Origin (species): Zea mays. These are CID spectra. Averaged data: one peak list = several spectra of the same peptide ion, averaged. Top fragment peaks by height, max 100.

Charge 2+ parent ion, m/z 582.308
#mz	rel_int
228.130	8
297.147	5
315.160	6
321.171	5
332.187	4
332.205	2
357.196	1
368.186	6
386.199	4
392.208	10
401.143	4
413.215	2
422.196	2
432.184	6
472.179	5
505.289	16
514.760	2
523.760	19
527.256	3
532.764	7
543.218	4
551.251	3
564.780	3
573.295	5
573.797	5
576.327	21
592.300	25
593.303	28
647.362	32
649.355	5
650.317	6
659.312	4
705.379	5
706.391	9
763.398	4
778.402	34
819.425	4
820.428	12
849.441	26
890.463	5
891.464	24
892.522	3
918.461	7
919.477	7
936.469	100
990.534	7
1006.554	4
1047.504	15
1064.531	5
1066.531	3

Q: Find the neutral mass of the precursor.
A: Computed: 1162.601 Da. Method: (m/z − 1.00728) × 2.

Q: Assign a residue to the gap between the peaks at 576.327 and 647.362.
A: The distance between the peaks is 71.035, which fits the residue mass of alanine (A), 71.037.

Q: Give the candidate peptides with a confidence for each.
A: VQSAMAALASSK
Posterior probability: 99%

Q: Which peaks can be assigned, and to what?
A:
y3: 321.17
y4: 392.21
y5: 505.29
y6: 576.33
y7: 647.36
y8: 778.40
y9: 849.44
y10: 936.47
y11: 1064.53
y11 2+: 532.76
b2: 228.13
b3: 315.16
b4: 386.20
b7: 659.31
y10-H2O: 918.46
y11-NH3: 1047.50
y11-H2O 2+: 523.76
b3-H2O: 297.15
b4-H2O: 368.19
parent-H2O 2+: 573.30
parent-NH3 2+: 573.80
y10-H2O 13C: 919.48